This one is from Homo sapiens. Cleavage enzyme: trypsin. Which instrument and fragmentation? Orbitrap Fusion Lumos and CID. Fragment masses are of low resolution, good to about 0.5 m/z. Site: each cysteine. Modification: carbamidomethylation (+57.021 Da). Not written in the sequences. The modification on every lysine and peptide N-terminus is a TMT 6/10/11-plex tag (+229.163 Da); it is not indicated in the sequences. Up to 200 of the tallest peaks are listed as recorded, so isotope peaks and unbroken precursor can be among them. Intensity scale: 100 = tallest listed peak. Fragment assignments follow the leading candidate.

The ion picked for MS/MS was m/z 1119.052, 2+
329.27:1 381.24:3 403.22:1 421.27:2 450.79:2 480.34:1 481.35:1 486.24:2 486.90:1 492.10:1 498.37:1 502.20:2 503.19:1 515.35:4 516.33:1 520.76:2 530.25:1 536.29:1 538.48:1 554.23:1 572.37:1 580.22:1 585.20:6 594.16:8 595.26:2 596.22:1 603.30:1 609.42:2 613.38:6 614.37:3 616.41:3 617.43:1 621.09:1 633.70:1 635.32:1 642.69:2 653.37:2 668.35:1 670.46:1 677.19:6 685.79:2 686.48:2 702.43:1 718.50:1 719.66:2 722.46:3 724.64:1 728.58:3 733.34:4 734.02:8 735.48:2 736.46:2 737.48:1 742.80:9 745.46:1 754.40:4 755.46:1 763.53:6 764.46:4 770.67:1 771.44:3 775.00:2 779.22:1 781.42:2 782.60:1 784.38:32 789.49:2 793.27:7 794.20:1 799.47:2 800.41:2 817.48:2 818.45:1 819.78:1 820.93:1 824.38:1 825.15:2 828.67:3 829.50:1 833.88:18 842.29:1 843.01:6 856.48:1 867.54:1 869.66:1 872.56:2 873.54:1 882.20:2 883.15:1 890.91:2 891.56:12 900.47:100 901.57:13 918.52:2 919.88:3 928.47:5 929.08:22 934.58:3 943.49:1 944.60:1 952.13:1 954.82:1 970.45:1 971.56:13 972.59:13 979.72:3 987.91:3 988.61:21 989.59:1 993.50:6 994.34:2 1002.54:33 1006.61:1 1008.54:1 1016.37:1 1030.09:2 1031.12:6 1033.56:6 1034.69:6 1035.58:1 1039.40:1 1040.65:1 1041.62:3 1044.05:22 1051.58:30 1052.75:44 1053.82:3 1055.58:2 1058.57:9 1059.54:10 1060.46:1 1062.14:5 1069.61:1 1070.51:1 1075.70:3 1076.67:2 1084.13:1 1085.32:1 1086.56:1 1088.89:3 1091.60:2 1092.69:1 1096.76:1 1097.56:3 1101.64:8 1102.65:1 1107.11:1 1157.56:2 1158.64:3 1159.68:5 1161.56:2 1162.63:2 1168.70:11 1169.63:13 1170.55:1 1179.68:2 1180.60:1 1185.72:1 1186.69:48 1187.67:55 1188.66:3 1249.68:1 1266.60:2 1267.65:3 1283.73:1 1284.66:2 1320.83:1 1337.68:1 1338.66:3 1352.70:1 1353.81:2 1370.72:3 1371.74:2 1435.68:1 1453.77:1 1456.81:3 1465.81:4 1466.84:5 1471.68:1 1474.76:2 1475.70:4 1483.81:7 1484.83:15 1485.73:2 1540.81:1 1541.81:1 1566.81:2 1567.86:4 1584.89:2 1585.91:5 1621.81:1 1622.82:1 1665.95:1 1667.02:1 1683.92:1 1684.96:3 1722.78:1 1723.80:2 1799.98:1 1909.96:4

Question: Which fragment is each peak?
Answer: 754.40 y7, 1051.58 y10 +PSL, 1474.76 y14, 515.35 b3 +VGE, 616.41 b4 +T, 763.53 b5 +F, 900.47 b6 +H, 971.56 b7 +A, 1058.57 b8 +S, 1186.69 b9 +Q, 1370.72 b11 +PS, 1483.81 b12 +L, 1584.89 b13 +T, 1052.75 b18++, 1033.56 y10-H2O, 1162.63 y11-NH3, 1456.81 y14-H2O, 1168.70 b9-H2O, 1169.63 b9-NH3, 1465.81 b12-H2O, 1466.84 b12-NH3, 1567.86 b13-NH3, 872.56 a6, 1158.64 a9, 516.33 b3 M+1, 617.43 b4 M+1, 755.46 y7 M+1, 901.57 b6 M+1, 1170.55 b9-NH3 M+1, 1371.74 b11 M+1

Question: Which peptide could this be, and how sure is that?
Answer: VGETFHASQPSLTVDGFTD
Confidence in the match: very strong, 99%